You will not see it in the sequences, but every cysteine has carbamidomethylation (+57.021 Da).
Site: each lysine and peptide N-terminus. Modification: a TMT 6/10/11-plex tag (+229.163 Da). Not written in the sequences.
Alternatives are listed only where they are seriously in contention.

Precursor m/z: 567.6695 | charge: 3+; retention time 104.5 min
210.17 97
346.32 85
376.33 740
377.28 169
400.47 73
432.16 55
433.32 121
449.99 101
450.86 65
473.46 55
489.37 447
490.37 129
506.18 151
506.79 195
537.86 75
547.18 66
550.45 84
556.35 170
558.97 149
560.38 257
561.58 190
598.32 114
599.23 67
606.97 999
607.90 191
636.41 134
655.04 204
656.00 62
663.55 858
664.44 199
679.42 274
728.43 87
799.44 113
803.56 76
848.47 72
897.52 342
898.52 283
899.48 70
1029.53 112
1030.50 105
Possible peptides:
1) QQLEAVNEAIK	99%
Modified residues: only the fixed ones; Theoretical neutral mass: 1699.9874 Da; Bonds covered: 7 of 10; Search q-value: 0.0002; Organism: Homo sapiens
Fragment matches: 376.33 = y1, 377.28 = y1 isotope, 400.47 = b5^2+, 449.99 = b6^2+, 489.37 = y2, 490.37 = y2 isotope, 506.79 = b7^2+, 560.38 = y3, 598.32 = b9-18^2+ or b9-17^2+, 606.97 = b9^2+, 663.55 = b10^2+, 728.43 = b4, 799.44 = b5, 803.56 = y5

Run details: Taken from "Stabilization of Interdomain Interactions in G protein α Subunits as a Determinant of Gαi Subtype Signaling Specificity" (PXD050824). The sample originates from Homo sapiens. Protein digestion was performed with trypsin. Which instrument and fragmentation? Orbitrap Fusion and CID. Fragment m/z values are accurate only to about 0.5.